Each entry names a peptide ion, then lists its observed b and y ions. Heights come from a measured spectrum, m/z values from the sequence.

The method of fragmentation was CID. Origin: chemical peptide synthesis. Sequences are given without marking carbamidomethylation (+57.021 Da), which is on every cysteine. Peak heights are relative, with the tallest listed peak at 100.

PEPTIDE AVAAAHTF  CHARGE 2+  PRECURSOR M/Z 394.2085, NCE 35
166.086	3	y(1)
171.113	30	b(2)
242.150	9	b(3)
267.134	1	y(2)
309.156	4	y(6)^2+
311.669	2	b(7)^2+
313.187	7	b(4)
358.690	2	y(7)^2+
384.224	6	b(5)
404.193	1	y(3)
475.230	11	y(4)
546.267	13	y(5)
617.304	100	y(6)
622.331	2	b(7)

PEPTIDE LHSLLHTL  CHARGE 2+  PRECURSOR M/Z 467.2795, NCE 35
233.150	18	y(2)
251.150	85	b(2)
338.182	8	b(3)
342.208	3	y(6)^2+
351.208	16	b(6)^2+
370.208	11	y(3)
401.732	100	b(7)^2+
410.737	64	y(7)^2+
451.266	9	b(4)
483.293	3	y(4)
564.350	8	b(5)
596.377	8	y(5)
683.409	91	y(6)
701.409	17	b(6)
802.457	4	b(7)
820.468	1	y(7)

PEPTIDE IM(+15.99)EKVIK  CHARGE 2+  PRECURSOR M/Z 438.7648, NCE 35
147.113	23	y(1)
244.184	10	y(4)^2+
260.197	15	y(2)
261.127	18	b(2)
359.265	14	y(3)
365.712	5	b(6)^2+
382.223	80	y(6)^2+
390.169	19	b(3)
487.360	19	y(4)
518.264	10	b(4)
616.403	89	y(5)
617.333	60	b(5)
730.417	100	b(6)
763.438	31	y(6)

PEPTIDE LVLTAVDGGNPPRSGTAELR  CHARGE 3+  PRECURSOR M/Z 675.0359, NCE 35
213.160	3	b(2)
288.203	2	y(2)
326.244	4	b(3)
367.196	5	y(7)^2+
427.292	4	b(4)
493.773	7	y(9)^2+
498.329	12	b(5)
542.299	23	y(10)^2+
589.330	4	y(5)
597.397	15	b(6)
599.320	7	y(11)^2+
627.831	27	y(12)^2+
645.862	4	b(13)^2+
656.342	51	y(13)^2+
712.424	2	b(7)
713.855	84	y(14)^2+
763.390	100	y(15)^2+
769.445	7	b(8)
798.908	29	y(16)^2+
826.467	2	b(9)
849.432	41	y(17)^2+
868.452	2	b(18)^2+
889.485	2	y(8)
905.974	40	y(18)^2+
924.994	3	b(19)^2+
940.510	8	b(10)
955.508	1	y(19)^2+

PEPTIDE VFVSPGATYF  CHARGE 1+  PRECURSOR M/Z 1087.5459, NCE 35
655.309	100	y(6)
658.356	11	b(7)
742.341	42	y(7)
759.404	13	b(8)
841.409	5	y(8)
922.467	33	b(9)

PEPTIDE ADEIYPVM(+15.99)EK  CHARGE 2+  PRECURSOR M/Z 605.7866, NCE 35
187.071	5	b(2)
316.114	16	b(3)
391.691	1	y(6)^2+
423.191	4	y(3)
429.198	33	b(4)
448.233	2	y(7)^2+
512.755	11	y(8)^2+
522.259	1	y(4)
570.268	2	y(9)^2+
592.261	46	b(5)
619.312	83	y(5)
689.314	2	b(6)
782.375	100	y(6)
788.383	4	b(7)
895.459	13	y(7)
935.418	2	b(8)
1024.502	2	y(8)
1064.460	2	b(9)

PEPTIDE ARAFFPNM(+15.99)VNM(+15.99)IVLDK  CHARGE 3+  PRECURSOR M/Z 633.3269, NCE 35
262.140	18	y(2)
345.690	3	b(6)^2+
367.709	3	y(6)^2+
375.224	44	y(3)
402.711	6	b(7)^2+
424.731	14	y(7)^2+
446.251	7	b(4)
474.292	35	y(4)
476.229	100	b(8)^2+
525.763	59	b(9)^2+
547.783	18	y(9)^2+
582.785	10	b(10)^2+
587.376	18	y(5)
593.319	67	b(5)
604.804	17	y(10)^2+
653.331	80	y(11)^2+
656.302	16	b(11)^2+
690.372	5	b(6)
712.844	29	b(12)^2+
726.865	13	y(12)^2+
734.412	11	y(6)
762.379	70	b(13)^2+
800.399	2	y(13)^2+
804.415	17	b(7)
818.921	55	b(14)^2+
835.918	12	y(14)^2+
848.455	88	y(7)
876.434	35	b(15)^2+
913.968	2	y(15)^2+
947.523	42	y(8)
951.451	10	b(8)
1050.519	7	b(9)
1094.558	5	y(9)
1208.601	2	y(10)

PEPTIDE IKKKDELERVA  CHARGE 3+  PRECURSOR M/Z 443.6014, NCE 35
173.116	2	y(3)^2+
185.644	1	b(3)^2+
242.186	5	b(2)
249.692	3	b(4)^2+
294.179	2	y(5)^2+
307.205	11	b(5)^2+
345.224	7	y(3)
358.701	3	y(6)^2+
370.281	2	b(3)
371.727	15	b(6)^2+
416.214	6	y(7)^2+
428.269	28	b(7)^2+
474.267	19	y(4)
480.261	18	y(8)^2+
492.790	3	b(8)^2+
498.376	3	b(4)
544.309	100	y(9)^2+
570.840	3	b(9)^2+
587.351	15	y(5)
608.356	53	y(10)^2+
613.403	4	b(5)
620.375	3	b(10)^2+
716.394	11	y(6)
742.446	2	b(6)
831.421	6	y(7)
959.516	3	y(8)

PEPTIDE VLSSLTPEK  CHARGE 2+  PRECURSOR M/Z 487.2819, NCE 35
213.160	27	b(2)
300.192	4	b(3)
373.208	9	y(3)
381.206	2	y(7)^2+
387.224	1	b(4)
437.748	1	y(8)^2+
474.256	14	y(4)
500.308	5	b(5)
587.340	5	y(5)
601.356	4	b(6)
674.372	8	y(6)
761.404	100	y(7)
827.451	1	b(8)
874.488	3	y(8)